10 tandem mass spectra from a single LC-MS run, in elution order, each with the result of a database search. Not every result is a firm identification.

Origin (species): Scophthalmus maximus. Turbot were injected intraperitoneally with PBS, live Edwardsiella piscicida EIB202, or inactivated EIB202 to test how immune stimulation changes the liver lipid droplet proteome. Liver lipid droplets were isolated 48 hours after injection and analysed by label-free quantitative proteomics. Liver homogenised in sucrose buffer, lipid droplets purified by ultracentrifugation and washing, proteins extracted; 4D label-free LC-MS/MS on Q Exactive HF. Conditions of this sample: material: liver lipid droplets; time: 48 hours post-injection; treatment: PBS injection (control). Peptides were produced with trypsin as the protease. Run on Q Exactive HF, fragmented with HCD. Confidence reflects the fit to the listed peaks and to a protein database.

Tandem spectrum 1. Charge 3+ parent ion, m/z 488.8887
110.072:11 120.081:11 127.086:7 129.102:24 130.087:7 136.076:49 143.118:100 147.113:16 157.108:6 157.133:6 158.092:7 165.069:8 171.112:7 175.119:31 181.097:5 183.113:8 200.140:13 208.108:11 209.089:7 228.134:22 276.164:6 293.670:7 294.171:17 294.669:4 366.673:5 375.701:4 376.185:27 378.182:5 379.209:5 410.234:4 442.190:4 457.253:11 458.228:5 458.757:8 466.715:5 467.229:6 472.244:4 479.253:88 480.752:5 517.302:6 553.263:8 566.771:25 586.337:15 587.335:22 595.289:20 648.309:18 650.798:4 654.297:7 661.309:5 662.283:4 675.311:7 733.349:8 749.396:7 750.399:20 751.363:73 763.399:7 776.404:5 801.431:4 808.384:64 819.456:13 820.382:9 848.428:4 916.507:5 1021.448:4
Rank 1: M(ox)QGSLEAHTN(deam)GFR
Confidence: 0.75
Competing matches: anything else (prob. 0.25)
Fragment assignments:
110.072 11 immonium H
120.081 11 immonium F
127.086 7 ?
129.102 24 ?
130.087 7 ?
136.076 49 ?
143.118 100 ?
147.113 16 ?
157.108 6 y1-H2O
157.133 6 ?
158.092 7 y1-NH3
165.069 8 ?
171.112 7 ?
175.119 31 y1
181.097 5 ?
183.113 8 ?
200.140 13 ?
208.108 11 ?
209.089 7 ?
228.134 22 ?
276.164 6 ?
293.670 7 ?
294.171 17 ?
294.669 4 ?
366.673 5 y6++
375.701 4 ?
376.185 27 ?
378.182 5 y10+++
379.209 5 y3
410.234 4 ?
442.190 4 ?
457.253 11 ?
458.228 5 ?
458.757 8 ?
466.715 5 y8++
467.229 6 ?
472.244 4 ?
479.253 88 ?
480.752 5 ?
517.302 6 ?
553.263 8 ?
566.771 25 y10++
586.337 15 ?
587.335 22 ?
595.289 20 y5
648.309 18 ?
650.798 4 y12-NH3++
654.297 7 ?
661.309 5 ?
662.283 4 b6
675.311 7 ?
733.349 8 ?
749.396 7 ?
750.399 20 ?
751.363 73 ?
763.399 7 ?
776.404 5 ?
801.431 4 ?
808.384 64 ?
819.456 13 ?
820.382 9 ?
848.428 4 ?
916.507 5 ?
1021.448 4 ?

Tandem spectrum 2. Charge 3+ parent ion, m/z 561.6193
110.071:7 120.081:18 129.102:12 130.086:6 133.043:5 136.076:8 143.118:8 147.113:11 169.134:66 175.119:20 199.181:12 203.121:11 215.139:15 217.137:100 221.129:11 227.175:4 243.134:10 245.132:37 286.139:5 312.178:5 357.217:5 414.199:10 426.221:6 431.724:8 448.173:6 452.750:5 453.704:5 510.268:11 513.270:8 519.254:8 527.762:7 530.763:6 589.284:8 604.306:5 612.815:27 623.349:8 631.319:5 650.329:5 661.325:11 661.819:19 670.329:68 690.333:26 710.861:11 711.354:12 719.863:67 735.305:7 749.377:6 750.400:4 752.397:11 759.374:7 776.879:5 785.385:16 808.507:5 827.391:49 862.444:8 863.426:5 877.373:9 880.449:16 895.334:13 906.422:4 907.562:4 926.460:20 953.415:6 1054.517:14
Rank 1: IMVN(deam)GIQVHTYNHR
Confidence: 0.99
Fragment assignments:
110.071 7 immonium H
120.081 18 ?
129.102 12 ?
130.086 6 ?
133.043 5 ?
136.076 8 immonium Y
143.118 8 ?
147.113 11 ?
169.134 66 ?
175.119 20 y1
199.181 12 ?
203.121 11 ?
215.139 15 ?
217.137 100 a2
221.129 11 ?
227.175 4 ?
243.134 10 ?
245.132 37 b2
286.139 5 int(N(deam)GI)
312.178 5 y2
357.217 5 ?
414.199 10 y6++
426.221 6 y3
431.724 8 ?
448.173 6 ?
452.750 5 ?
453.704 5 ?
510.268 11 ?
513.270 8 ?
519.254 8 y8-NH3++
527.762 7 y8++
530.763 6 ?
589.284 8 y4
604.306 5 y10-NH3++
612.815 27 y10++
623.349 8 ?
631.319 5 ?
650.329 5 ?
661.325 11 y11-H2O++
661.819 19 y11-NH3++
670.329 68 y11++
690.333 26 y5
710.861 11 y12-H2O++
711.354 12 y12-NH3++
719.863 67 y12++
735.305 7 ?
749.377 6 ?
750.400 4 ?
752.397 11 ?
759.374 7 ?
776.879 5 ?
785.385 16 y13++
808.507 5 ?
827.391 49 y6
862.444 8 ?
863.426 5 ?
877.373 9 ?
880.449 16 ?
895.334 13 ?
906.422 4 ?
907.562 4 ?
926.460 20 y7
953.415 6 ?
1054.517 14 y8

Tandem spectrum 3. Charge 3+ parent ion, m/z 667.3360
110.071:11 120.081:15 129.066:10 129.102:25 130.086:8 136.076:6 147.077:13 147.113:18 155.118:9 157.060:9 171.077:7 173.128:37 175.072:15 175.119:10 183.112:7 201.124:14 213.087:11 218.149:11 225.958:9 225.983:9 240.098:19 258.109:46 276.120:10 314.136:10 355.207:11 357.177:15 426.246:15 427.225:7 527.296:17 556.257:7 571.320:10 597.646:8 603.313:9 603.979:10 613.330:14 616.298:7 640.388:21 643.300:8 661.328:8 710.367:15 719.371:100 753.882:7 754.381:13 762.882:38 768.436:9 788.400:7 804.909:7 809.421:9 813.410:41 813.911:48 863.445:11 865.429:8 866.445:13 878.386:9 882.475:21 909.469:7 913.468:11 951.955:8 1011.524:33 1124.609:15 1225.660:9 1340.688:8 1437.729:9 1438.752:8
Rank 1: SSTVTSPDTLENQLTAHAK
Confidence: 0.99
Fragment assignments:
110.071 11 immonium H
120.081 15 ?
129.066 10 ?
129.102 25 y1-H2O
130.086 8 y1-NH3
136.076 6 ?
147.077 13 a2
147.113 18 y1
155.118 9 ?
157.060 9 b2-H2O
171.077 7 ?
173.128 37 ?
175.072 15 b2
175.119 10 ?
183.112 7 ?
201.124 14 y2-NH3
213.087 11 int(PD)
218.149 11 y2
225.958 9 ?
225.983 9 ?
240.098 19 ?
258.109 46 b3-H2O
276.120 10 b3
314.136 10 int(PDT)
355.207 11 y3
357.177 15 b4-H2O
426.246 15 y4
427.225 7 ?
527.296 17 y5
556.257 7 ?
571.320 10 ?
597.646 8 ?
603.313 9 ?
603.979 10 ?
613.330 14 y11++
616.298 7 ?
640.388 21 ?
643.300 8 ?
661.328 8 parent-H2O+++
710.367 15 y13-H2O++
719.371 100 y13++
753.882 7 y14-H2O++
754.381 13 y14-NH3++
762.882 38 y14++
768.436 9 y7
788.400 7 ?
804.909 7 ?
809.421 9 ?
813.410 41 y15++
813.911 48 y15++ M+1
863.445 11 ?
865.429 8 ?
866.445 13 ?
878.386 9 ?
882.475 21 y8
909.469 7 ?
913.468 11 y17++
951.955 8 ?
1011.524 33 y9
1124.609 15 y10
1225.660 9 y11
1340.688 8 y12
1437.729 9 y13
1438.752 8 ?

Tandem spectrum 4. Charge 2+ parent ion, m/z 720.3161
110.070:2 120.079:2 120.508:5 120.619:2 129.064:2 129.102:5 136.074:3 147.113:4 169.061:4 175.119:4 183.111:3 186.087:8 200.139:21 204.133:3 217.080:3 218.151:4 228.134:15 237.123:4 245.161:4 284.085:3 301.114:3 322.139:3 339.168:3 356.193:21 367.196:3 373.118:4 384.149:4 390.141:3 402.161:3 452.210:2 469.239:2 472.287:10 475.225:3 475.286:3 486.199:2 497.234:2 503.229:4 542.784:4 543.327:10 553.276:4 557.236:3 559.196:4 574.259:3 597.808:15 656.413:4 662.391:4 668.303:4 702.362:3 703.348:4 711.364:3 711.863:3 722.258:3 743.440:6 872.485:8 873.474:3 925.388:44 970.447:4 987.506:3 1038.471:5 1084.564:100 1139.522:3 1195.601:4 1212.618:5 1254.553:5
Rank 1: none found

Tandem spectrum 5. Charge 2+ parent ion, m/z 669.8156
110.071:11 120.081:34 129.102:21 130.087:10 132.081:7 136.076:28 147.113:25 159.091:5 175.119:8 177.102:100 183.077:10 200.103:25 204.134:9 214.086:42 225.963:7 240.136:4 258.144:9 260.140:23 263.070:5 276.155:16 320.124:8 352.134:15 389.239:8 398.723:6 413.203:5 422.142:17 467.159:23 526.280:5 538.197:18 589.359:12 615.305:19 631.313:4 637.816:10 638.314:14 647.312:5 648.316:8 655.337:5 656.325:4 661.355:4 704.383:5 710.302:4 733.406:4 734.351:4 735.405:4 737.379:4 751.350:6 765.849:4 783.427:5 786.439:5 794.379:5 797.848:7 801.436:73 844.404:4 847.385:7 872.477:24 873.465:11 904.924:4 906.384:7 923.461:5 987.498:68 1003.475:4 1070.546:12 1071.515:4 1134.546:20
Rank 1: (cam)-FM(ox)DAPDSLIEK
Confidence: 0.90
Fragment assignments:
110.071 11 ?
120.081 34 immonium F
129.102 21 y1-H2O
130.087 10 y1-NH3
132.081 7 ?
136.076 28 ?
147.113 25 y1
159.091 5 ?
175.119 8 ?
177.102 100 a1
183.077 10 ?
200.103 25 ?
204.134 9 ?
214.086 42 ?
225.963 7 ?
240.136 4 ?
258.144 9 y2-H2O
260.140 23 ?
263.070 5 int(M(ox)D)
276.155 16 y2
320.124 8 ?
352.134 15 b2
389.239 8 y3
398.723 6 ?
413.203 5 int(PDSL)
422.142 17 ?
467.159 23 b3
526.280 5 ?
538.197 18 b4
589.359 12 y5
615.305 19 ?
631.313 4 ?
637.816 10 parent-CH4SO++
638.314 14 parent-CH4SO++ M+1
647.312 5 ?
648.316 8 ?
655.337 5 ?
656.325 4 ?
661.355 4 ?
704.383 5 y6
710.302 4 ?
733.406 4 ?
734.351 4 ?
735.405 4 ?
737.379 4 ?
751.350 6 ?
765.849 4 ?
783.427 5 y7-H2O
786.439 5 ?
794.379 5 ?
797.848 7 ?
801.436 73 y7
844.404 4 ?
847.385 7 ?
872.477 24 y8
873.465 11 ?
904.924 4 ?
906.384 7 ?
923.461 5 ?
987.498 68 y9
1003.475 4 ?
1070.546 12 ?
1071.515 4 ?
1134.546 20 y10

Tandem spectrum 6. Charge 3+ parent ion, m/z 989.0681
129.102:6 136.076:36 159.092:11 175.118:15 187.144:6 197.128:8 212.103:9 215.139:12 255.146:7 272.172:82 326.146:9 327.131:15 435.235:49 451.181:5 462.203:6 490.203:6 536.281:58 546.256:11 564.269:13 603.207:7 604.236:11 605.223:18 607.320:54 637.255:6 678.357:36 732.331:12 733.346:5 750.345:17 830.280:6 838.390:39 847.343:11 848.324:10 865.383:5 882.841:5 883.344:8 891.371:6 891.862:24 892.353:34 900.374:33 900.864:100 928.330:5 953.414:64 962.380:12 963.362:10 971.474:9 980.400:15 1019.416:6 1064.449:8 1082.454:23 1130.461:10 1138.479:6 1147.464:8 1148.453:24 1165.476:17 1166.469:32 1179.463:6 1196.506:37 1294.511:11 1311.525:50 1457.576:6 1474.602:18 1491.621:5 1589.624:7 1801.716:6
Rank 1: LTEGYWN(deam)DGEPNNYDNEDC(cam)AATYPR
Confidence: 0.55
Competing matches: LTEGYWNDGEPNN(deam)YDNEDC(cam)AATYPR (prob. 0.35); LTEGYWNDGEPN(deam)NYDNEDC(cam)AATYPR (prob. 0.05)
Fragment assignments under the best match:
129.102 6 ?
136.076 36 immonium Y
159.092 11 immonium W
175.118 15 y1
187.144 6 a2
197.128 8 b2-H2O
212.103 9 int(PN)
215.139 12 b2
255.146 7 y2-NH3
272.172 82 y2
326.146 9 int(PNN)
327.131 15 ?
435.235 49 y3
451.181 5 int(TEGY)
462.203 6 ?
490.203 6 ?
536.281 58 y4
546.256 11 b5-H2O
564.269 13 b5
603.207 7 ?
604.236 11 int(PNNYD)
605.223 18 ?
607.320 54 y5
637.255 6 ?
678.357 36 y6
732.331 12 b6-H2O
733.346 5 ?
750.345 17 b6
830.280 6 ?
838.390 39 y7
847.343 11 ?
848.324 10 ?
865.383 5 b7
882.841 5 ?
883.344 8 ?
891.371 6 y15-H2O++
891.862 24 y15-NH3++
892.353 34 ?
900.374 33 y15++
900.864 100 ?
928.330 5 ?
953.414 64 y8
962.380 12 b8-H2O
963.362 10 b8-NH3
971.474 9 ?
980.400 15 b8
1019.416 6 b9-H2O
1064.449 8 y9-H2O
1082.454 23 y9
1130.461 10 ?
1138.479 6 ?
1147.464 8 ?
1148.453 24 b10-H2O
1165.476 17 ?
1166.469 32 b10
1179.463 6 y10-NH3
1196.506 37 y10
1294.511 11 y11-NH3
1311.525 50 y11
1457.576 6 y12-NH3
1474.602 18 y12
1491.621 5 b13
1589.624 7 ?
1801.716 6 ?

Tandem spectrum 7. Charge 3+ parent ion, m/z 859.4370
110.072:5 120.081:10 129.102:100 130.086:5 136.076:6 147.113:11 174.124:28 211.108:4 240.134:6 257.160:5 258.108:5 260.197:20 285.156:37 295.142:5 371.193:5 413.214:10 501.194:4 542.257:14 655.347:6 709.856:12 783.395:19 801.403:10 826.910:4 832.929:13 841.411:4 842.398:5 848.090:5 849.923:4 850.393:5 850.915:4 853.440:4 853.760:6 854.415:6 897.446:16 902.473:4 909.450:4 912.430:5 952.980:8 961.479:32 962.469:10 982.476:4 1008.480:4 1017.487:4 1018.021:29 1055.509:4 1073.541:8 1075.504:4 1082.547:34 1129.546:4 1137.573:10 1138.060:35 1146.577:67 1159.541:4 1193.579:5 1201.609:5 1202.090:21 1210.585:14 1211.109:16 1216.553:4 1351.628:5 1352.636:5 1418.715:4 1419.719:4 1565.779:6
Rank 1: (cam)-VQQELQEVFGSSERPVTTEDLK
Confidence: 0.85
Competing matches: anything else (prob. 0.15)
Fragment assignments:
110.072 5 ?
120.081 10 immonium F
129.102 100 a1
130.086 5 y1-NH3
136.076 6 ?
147.113 11 y1
174.124 28 ?
211.108 4 ?
240.134 6 ?
257.160 5 a2
258.108 5 int(QE)
260.197 20 y2
285.156 37 b2
295.142 5 ?
371.193 5 int(QEL)
413.214 10 b3
501.194 4 ?
542.257 14 b4
655.347 6 b5
709.856 12 y13++
783.395 19 b6
801.403 10 ?
826.910 4 ?
832.929 13 y15++
841.411 4 ?
842.398 5 ?
848.090 5 ?
849.923 4 ?
850.393 5 ?
850.915 4 ?
853.440 4 parent-H2O+++
853.760 6 parent-NH3+++
854.415 6 ?
897.446 16 y16++
902.473 4 y8
909.450 4 ?
912.430 5 b7
952.980 8 ?
961.479 32 y17++
962.469 10 ?
982.476 4 ?
1008.480 4 ?
1017.487 4 ?
1018.021 29 y18++
1055.509 4 ?
1073.541 8 y19-H2O++
1075.504 4 ?
1082.547 34 y19++
1129.546 4 ?
1137.573 10 y20-H2O++
1138.060 35 y20-NH3++
1146.577 67 y20++
1159.541 4 ?
1193.579 5 ?
1201.609 5 y21-H2O++
1202.090 21 y21-NH3++
1210.585 14 y21++
1211.109 16 ?
1216.553 4 ?
1351.628 5 ?
1352.636 5 ?
1418.715 4 y13
1419.719 4 y13 M+1
1565.779 6 y14

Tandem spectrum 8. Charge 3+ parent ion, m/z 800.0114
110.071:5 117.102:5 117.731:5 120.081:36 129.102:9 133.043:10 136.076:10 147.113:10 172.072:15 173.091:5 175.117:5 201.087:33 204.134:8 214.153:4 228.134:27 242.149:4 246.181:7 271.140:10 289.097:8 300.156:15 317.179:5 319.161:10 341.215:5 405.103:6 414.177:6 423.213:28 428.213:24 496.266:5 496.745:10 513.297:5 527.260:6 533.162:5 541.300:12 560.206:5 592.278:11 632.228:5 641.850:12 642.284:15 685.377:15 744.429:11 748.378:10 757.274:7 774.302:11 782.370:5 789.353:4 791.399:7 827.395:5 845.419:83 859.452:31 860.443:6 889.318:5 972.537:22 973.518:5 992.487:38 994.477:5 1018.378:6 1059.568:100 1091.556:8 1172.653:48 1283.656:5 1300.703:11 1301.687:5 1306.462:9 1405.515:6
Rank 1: GNVC(cam)EDVDEC(cam)QVFPGVC(cam)IN(deam)GK selected as M+1
Confidence: 0.75
Competing matches: anything else (prob. 0.25)
Fragment assignments:
110.071 5 ?
117.102 5 ?
117.731 5 ?
120.081 36 immonium F
129.102 9 y1-H2O
133.043 10 immonium C(cam)
136.076 10 ?
147.113 10 y1
172.072 15 b2
173.091 5 ?
175.117 5 ?
201.087 33 ?
204.134 8 y2
214.153 4 ?
228.134 27 ?
242.149 4 ?
246.181 7 ?
271.140 10 b3
289.097 8 ?
300.156 15 ?
317.179 5 ?
319.161 10 y3
341.215 5 ?
405.103 6 ?
414.177 6 int(PGVC(cam))
423.213 28 y8++
428.213 24 ?
496.266 5 ?
496.745 10 y9++
513.297 5 ?
527.260 6 int(PGVC(cam)I)
533.162 5 ?
541.300 12 ?
560.206 5 b5
592.278 11 y5
632.228 5 ?
641.850 12 ?
642.284 15 ?
685.377 15 ?
744.429 11 ?
748.378 10 ?
757.274 7 b7-NH3
774.302 11 b7
782.370 5 ?
789.353 4 ?
791.399 7 ?
827.395 5 ?
845.419 83 y8
859.452 31 ?
860.443 6 ?
889.318 5 ?
972.537 22 ?
973.518 5 ?
992.487 38 y9
994.477 5 ?
1018.378 6 b9
1059.568 100 ?
1091.556 8 y10
1172.653 48 ?
1283.656 5 ?
1300.703 11 ?
1301.687 5 ?
1306.462 9 b11
1405.515 6 ?

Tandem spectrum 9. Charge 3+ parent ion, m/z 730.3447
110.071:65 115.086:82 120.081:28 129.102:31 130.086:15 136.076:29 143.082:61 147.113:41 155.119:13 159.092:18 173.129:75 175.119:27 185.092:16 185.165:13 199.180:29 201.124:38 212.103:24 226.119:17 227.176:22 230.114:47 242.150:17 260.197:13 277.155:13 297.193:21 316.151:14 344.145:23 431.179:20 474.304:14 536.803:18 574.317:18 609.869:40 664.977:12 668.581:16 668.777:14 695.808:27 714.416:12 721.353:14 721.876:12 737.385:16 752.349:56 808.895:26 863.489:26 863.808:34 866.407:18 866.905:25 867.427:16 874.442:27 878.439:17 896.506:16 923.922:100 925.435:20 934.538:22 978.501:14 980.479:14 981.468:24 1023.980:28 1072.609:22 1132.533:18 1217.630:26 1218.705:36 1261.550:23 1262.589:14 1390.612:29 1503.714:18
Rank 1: AASIDDILEEEEHYADQLK
Confidence: 0.99
Fragment assignments:
110.071 65 immonium H
115.086 82 a2
120.081 28 ?
129.102 31 y1-H2O
130.086 15 y1-NH3
136.076 29 immonium Y
143.082 61 b2
147.113 41 y1
155.119 13 ?
159.092 18 ?
173.129 75 int(SI-CO)
175.119 27 ?
185.092 16 ?
185.165 13 ?
199.180 29 int(IL-CO)
201.124 38 int(SI)
212.103 24 b3-H2O
226.119 17 ?
227.176 22 int(IL)
230.114 47 b3
242.150 17 int(QL)
260.197 13 y2
277.155 13 ?
297.193 21 ?
316.151 14 int(SID)
344.145 23 int(IDD)
431.179 20 int(SIDD)
474.304 14 ?
536.803 18 ?
574.317 18 y5
609.869 40 ?
664.977 12 ?
668.581 16 ?
668.777 14 ?
695.808 27 y11++
714.416 12 ?
721.353 14 ?
721.876 12 ?
737.385 16 y6
752.349 56 y12++
808.895 26 y13++
863.489 26 ?
863.808 34 ?
866.407 18 y14++
866.905 25 y14++ M+1
867.427 16 ?
874.442 27 y7
878.439 17 ?
896.506 16 ?
923.922 100 y15++
925.435 20 ?
934.538 22 ?
978.501 14 ?
980.479 14 ?
981.468 24 ?
1023.980 28 y17++
1072.609 22 ?
1132.533 18 y9
1217.630 26 ?
1218.705 36 ?
1261.550 23 ?
1262.589 14 ?
1390.612 29 y11
1503.714 18 ?

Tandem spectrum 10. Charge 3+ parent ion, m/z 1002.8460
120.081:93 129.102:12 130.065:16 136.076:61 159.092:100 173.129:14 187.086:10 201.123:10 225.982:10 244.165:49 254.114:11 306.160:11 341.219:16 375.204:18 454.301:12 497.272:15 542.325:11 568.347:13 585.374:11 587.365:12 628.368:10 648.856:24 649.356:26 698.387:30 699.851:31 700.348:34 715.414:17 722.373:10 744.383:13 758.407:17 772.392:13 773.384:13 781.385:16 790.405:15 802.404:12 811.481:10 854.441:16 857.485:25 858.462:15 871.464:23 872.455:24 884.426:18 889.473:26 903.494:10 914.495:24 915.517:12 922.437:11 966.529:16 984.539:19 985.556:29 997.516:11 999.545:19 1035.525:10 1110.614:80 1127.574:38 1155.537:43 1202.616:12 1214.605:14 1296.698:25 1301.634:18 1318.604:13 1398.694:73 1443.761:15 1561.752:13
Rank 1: LPVYVGEVGPVWFYPSSPLDC(cam)VIADPK selected as M+2
Confidence: 0.90
Fragment assignments:
120.081 93 immonium F
129.102 12 y1-H2O
130.065 16 ?
136.076 61 immonium Y
159.092 100 immonium W
173.129 14 ?
187.086 10 ?
201.123 10 ?
225.982 10 ?
244.165 49 y2
254.114 11 ?
306.160 11 ?
341.219 16 ?
375.204 18 ?
454.301 12 ?
497.272 15 ?
542.325 11 ?
568.347 13 ?
585.374 11 ?
587.365 12 ?
628.368 10 ?
648.856 24 ?
649.356 26 ?
698.387 30 ?
699.851 31 y13++
700.348 34 y13++ M+1
715.414 17 ?
722.373 10 ?
744.383 13 ?
758.407 17 b7
772.392 13 ?
773.384 13 ?
781.385 16 y14++
790.405 15 ?
802.404 12 y7
811.481 10 ?
854.441 16 ?
857.485 25 b8
858.462 15 ?
871.464 23 ?
872.455 24 ?
884.426 18 ?
889.473 26 ?
903.494 10 ?
914.495 24 b9
915.517 12 ?
922.437 11 ?
966.529 16 ?
984.539 19 ?
985.556 29 ?
997.516 11 ?
999.545 19 ?
1035.525 10 ?
1110.614 80 b11
1127.574 38 y10
1155.537 43 ?
1202.616 12 ?
1214.605 14 y11
1296.698 25 b12
1301.634 18 y12
1318.604 13 ?
1398.694 73 y13
1443.761 15 b13
1561.752 13 y14